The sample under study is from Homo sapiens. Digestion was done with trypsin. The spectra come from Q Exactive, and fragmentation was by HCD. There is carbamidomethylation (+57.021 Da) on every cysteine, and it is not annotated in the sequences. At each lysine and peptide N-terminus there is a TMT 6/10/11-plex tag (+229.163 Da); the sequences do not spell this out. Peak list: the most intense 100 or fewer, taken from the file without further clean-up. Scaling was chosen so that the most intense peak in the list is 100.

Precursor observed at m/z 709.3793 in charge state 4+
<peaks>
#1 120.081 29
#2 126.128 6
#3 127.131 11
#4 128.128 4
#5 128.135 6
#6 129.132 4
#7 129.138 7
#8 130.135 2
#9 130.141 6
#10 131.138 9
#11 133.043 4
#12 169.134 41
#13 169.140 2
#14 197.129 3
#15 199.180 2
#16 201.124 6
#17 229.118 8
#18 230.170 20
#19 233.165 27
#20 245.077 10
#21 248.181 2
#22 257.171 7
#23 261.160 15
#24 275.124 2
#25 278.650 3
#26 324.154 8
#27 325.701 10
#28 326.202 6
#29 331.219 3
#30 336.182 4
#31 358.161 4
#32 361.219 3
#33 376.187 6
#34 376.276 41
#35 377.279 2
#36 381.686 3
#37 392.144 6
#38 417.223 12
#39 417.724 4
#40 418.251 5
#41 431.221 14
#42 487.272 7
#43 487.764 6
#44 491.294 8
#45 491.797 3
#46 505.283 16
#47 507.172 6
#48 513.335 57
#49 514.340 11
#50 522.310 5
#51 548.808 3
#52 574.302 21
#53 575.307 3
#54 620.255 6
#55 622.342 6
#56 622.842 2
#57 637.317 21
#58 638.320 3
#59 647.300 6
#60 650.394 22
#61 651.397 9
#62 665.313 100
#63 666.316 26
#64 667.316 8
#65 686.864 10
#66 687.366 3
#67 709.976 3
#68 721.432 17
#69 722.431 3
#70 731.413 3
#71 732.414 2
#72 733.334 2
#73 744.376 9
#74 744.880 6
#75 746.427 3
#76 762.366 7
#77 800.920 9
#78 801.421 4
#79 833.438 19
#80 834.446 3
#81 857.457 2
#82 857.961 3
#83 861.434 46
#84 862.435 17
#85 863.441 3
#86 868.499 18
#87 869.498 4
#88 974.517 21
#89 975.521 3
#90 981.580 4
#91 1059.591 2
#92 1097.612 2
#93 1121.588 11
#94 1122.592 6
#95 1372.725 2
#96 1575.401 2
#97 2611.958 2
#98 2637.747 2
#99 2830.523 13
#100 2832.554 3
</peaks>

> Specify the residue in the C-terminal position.
Lysine, K.

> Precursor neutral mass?
2833.488 Da, calculated as (m/z − 1.00728) × 4.

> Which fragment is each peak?
376.276  y1 +K
513.335  y2 +H
257.171  y2(2+)
650.394  y3 +H
325.701  y3(2+)
721.432  y4 +A
361.219  y4(2+)
868.499  y5 +F
981.580  y6 +L
491.294  y6(2+)
548.808  y7(2+) +D
622.342  y8(2+) +F
1372.725  y9 +E
686.864  y9(2+)
744.376  y10(2+) +D
800.920  y11(2+) +L
857.457  y12(2+) +I
331.219  b1 +T
418.251  b2 +S
505.283  b3 +S
665.313  b4 +C
762.366  b5 +P
861.434  b6 +V
974.517  b7 +I
1121.588  b8 +F
487.272  b3-18
647.300  b4-18
637.317  a4
833.438  a6
169.134  internal PV-28
197.129  internal PV
201.124  internal LD-28
229.118  internal LD
233.165  internal IF-28
245.077  internal DE
261.160  internal IF
275.124  internal HH
358.161  internal LDE
376.187  internal FDL
392.144  internal DEF
507.172  internal DEFD
120.081  immonium F
133.043  immonium C(cam)
230.170  cleaved tag
126.128  reporter ion
127.131  reporter ion
128.128  reporter ion
128.135  reporter ion
129.132  reporter ion
129.138  reporter ion
130.135  reporter ion
130.141  reporter ion
131.138  reporter ion
326.202  y3(2+) 13C
377.279  y1 13C
491.797  y6(2+) 13C
514.340  y2 13C
622.842  y8(2+) 13C
638.320  a4 13C
651.397  y3 13C
666.316  b4 13C
667.316  b4 13C2
687.366  y9(2+) 13C
722.431  y4 13C
744.880  y10(2+) 13C
801.421  y11(2+) 13C
834.446  a6 13C
857.961  y12(2+) 13C
862.435  b6 13C
863.441  b6 13C2
869.498  y5 13C
975.521  b7 13C
1122.592  b8 13C

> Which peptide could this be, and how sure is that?
TSSCPVIFILDEFDLFAHHK, 99%